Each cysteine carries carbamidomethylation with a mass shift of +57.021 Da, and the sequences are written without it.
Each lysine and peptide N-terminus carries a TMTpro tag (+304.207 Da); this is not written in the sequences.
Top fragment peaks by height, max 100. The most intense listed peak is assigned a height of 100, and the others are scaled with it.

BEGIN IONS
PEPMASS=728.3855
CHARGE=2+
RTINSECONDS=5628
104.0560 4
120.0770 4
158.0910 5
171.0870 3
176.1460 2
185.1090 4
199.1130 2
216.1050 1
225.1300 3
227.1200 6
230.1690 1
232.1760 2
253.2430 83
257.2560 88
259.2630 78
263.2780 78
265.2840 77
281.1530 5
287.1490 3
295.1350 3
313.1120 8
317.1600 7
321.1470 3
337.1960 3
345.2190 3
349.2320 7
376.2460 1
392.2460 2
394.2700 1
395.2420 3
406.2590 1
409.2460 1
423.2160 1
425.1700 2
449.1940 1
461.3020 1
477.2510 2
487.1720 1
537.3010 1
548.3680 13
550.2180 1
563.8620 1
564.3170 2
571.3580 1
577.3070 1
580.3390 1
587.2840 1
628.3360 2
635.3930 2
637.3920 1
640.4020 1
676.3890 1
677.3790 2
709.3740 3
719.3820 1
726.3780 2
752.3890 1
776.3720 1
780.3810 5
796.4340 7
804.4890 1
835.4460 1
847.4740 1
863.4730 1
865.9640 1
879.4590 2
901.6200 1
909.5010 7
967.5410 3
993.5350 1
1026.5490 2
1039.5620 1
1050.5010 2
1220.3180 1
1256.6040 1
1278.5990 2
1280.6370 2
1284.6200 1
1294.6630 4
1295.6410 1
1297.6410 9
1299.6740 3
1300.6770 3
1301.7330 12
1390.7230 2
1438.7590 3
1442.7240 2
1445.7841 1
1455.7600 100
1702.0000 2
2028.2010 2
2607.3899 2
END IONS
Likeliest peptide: TMNEVITGMR
Certainty: very likely
Calculated mass: 1454.7546 Da
Error: +1.3 ppm
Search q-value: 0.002
Neutral mass: 1454.756 Da
Peak identities: 577.3070 (y5), 676.3890 (y6), 1050.5010 (y9), 406.2590 (b1), 537.3010 (b2), 780.3810 (b4), 879.4590 (b5), 158.0910 (y1-NH3), 752.3890 (a4), 719.3820 (precursor-H2O²⁺), 1455.7600 (precursor)

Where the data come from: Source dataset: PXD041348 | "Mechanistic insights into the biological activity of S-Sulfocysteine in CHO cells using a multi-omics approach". Organism: Cricetulus griseus. Sample details: run type: fraction series; strain: CHO-K1 GS; material: cells; extract: tryptic peptides, high pH reversed-phase fraction; fraction: fraction 3. The protease used was trypsin. Acquisition instrument: timsTOF Pro.